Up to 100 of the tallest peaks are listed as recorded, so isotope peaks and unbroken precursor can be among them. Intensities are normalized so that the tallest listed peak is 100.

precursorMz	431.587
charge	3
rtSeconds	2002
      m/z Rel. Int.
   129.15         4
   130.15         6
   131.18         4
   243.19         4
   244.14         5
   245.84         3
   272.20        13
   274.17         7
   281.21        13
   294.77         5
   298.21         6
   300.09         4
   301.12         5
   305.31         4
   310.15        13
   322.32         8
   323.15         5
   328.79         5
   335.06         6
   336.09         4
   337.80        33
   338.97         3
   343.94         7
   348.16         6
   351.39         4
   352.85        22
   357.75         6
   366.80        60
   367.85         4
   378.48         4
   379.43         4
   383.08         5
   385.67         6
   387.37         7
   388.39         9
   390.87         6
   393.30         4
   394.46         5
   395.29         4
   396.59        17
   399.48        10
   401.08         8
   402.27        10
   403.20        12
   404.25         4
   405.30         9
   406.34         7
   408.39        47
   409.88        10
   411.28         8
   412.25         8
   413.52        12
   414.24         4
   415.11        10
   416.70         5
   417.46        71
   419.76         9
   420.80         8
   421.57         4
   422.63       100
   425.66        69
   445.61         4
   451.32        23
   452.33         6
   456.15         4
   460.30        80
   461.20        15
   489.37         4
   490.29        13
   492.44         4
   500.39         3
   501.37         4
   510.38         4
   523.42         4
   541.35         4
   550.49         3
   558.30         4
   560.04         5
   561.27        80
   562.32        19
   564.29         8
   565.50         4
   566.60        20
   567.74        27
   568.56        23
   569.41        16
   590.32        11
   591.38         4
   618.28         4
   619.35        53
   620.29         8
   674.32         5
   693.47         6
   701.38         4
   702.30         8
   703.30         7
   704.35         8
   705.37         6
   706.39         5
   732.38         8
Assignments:
- 274.17: y2 +VR
- 403.20: y3 +E
- 460.30: y4 +G
- 561.27: y5 +T
- 281.21: y5^2
- 674.32: y6 +I
- 337.80: y6^2
- 402.27: y7^2 +E
- 490.29: b2 +K(+304.21)G
- 619.35: b3 +E
- 310.15: b3^2
- 732.38: b4 +I
- 366.80: b4^2
- 417.46: b5^2 +T
- 272.20: y5-H2O^2
- 408.39: b5-H2O^2
- 405.30: a1
- 425.66: p-H2O^3
- 404.25: y3 M+1
- 461.20: y4 M+1
- 562.32: y5 M+1
- 620.29: b3 M+1
Possible peptides:
  K(+304.21)GEITGEVR | likely, 65%
  K(+304.21)GELTGEVR | long shot, 10%
The I/L forms fit the peaks equally well.
Measured neutral mass: 1291.739 Da

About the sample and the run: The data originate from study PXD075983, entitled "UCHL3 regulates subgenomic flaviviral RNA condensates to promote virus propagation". Origin (species): Homo sapiens. Recorded for this sample: strain: HEK293; material: streptavidin pulldown of cell lysate; extract: biotinylated proteins (BASU proximity labelling, streptavidin enrichment); mixed conditions: ZIKV sfRNA-BoxB or control RNA motif, Zika virus or mock infection. Proteins were cut into peptides with trypsin. The fragmentation method was CID, and the measurements were made on Q Exactive HF. The fragment scans are low resolution (about ±0.5 m/z).